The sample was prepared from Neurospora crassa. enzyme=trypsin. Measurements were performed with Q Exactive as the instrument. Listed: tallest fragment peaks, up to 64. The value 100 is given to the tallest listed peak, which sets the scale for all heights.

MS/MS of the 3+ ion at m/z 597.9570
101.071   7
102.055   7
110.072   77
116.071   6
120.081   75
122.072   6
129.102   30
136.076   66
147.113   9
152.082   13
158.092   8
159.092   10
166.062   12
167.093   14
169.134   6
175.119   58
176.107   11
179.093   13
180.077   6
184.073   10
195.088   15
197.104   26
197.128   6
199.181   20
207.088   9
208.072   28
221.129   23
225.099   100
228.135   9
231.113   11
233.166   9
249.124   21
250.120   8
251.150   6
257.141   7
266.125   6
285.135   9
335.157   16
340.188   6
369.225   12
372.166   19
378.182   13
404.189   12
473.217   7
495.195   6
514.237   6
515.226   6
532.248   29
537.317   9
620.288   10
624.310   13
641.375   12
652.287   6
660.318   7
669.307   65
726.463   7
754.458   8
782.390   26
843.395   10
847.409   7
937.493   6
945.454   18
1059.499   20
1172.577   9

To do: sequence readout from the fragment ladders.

In neutral form, the 3+ precursor at m/z 597.9570 has a mass of 1790.849 Da.

y ladder as read from the C-terminus, with water plus a proton (19.018) as the base:
y1 175.119: +156.101 = R
y3 404.189: +229.070 = a mass that would fit D + N
y4 532.248: +128.059 = Q
y5 669.307: +137.059 = H
y6 782.390: +113.083 = L/I
y7 945.454: +163.064 = Y
y8 1059.499: +114.045 = N
y9 1172.577: +113.078 = L/I
Remaining mass between the last y ion and MH+: 619.28 = a stretch that the mass alone does not identify

b series, read from the N-terminus, starting from a proton (1.007):
b2 225.099: +224.092 = a mass that would fit H + S
b3 372.166: +147.067 = F
b4 473.217: +101.051 = T
b5 620.288: +147.071 = F
b7 847.409: +227.121 = a mass that would fit A + R, or L/I + N, or Q + V

Combined: [gap 224.092]FTFLNYLHQ[gap 229.070]R. These steps give only the mass of each gap. L is written for L/I.

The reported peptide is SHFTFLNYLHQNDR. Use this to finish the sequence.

224.092: SH, 224.091 by calculation
229.070: ND, 229.070 by calculation
Its calculated mass is 1790.849 Da, and the precursor gives 1790.849.

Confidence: 99%
Identified fragments: 175.119 y1, 404.189 y3, 532.248 y4, 669.307 y5, 335.157 y5^2+, 782.390 y6, 945.454 y7, 1059.499 y8, 1172.577 y9, 225.099 b2, 372.166 b3, 473.217 b4, 620.288 b5, 847.409 b7, 158.092 y1-17, 514.237 y4-18, 515.226 y4-17, 207.088 b2-18, 197.104 a2, 221.129 internal FT-28, 228.135 internal LN, 231.113 internal FT-18, 249.124 internal FT, 251.150 internal LH, 257.141 internal HF-28, 266.125 internal HQ, 285.135 internal HF, 495.195 internal HQND, 101.071 Q immonium, 110.072 H immonium, 120.081 F immonium, 136.076 Y immonium